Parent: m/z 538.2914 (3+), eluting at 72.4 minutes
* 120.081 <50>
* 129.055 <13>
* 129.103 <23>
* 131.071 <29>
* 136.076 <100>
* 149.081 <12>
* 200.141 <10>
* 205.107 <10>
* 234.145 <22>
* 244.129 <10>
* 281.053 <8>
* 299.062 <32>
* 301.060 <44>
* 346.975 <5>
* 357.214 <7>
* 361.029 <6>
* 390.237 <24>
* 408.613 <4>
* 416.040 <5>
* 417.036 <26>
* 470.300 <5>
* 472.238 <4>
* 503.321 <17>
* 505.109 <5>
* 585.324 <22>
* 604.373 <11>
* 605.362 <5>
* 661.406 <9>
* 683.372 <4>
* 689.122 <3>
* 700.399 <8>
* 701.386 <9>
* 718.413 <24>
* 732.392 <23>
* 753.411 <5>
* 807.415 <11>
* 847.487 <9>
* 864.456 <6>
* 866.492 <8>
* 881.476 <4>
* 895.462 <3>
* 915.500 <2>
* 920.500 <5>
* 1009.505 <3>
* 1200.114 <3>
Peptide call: KDLLDFYNTLGVSK
Reliability: firm, 99%
Formula: C74H117N17O23; Bond coverage: 10 of 13; Protein match: Uncharacterized protein (PF3D7_1410700, Q8ILY8); Precursor neutral mass: 1611.852 Da; Residues whose order the peaks leave open: K1-D2, G11-V12, S13-K14
Fragment assignments: immonium F = 120.081, y1-H2O = 129.103, immonium Y = 136.076, y2 = 234.145, b2 = 244.129, b3 = 357.214, y4 = 390.237, b4 = 470.300, y5 = 503.321, b5 = 585.324, y6 = 604.373, y7-H2O = 700.399, y7-NH3 = 701.386, y7 = 718.413, b6 = 732.392, y8-NH3 = 864.456, y8 = 881.476, b7 = 895.462, b8 = 1009.505

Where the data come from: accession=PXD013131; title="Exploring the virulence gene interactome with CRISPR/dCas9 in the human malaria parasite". Sample species: Plasmodium falciparum 3D7. Experimental condition: strain: 3D7. Digestion enzyme: trypsin. Instrument: Q Exactive HF-X; fragmentation: HCD.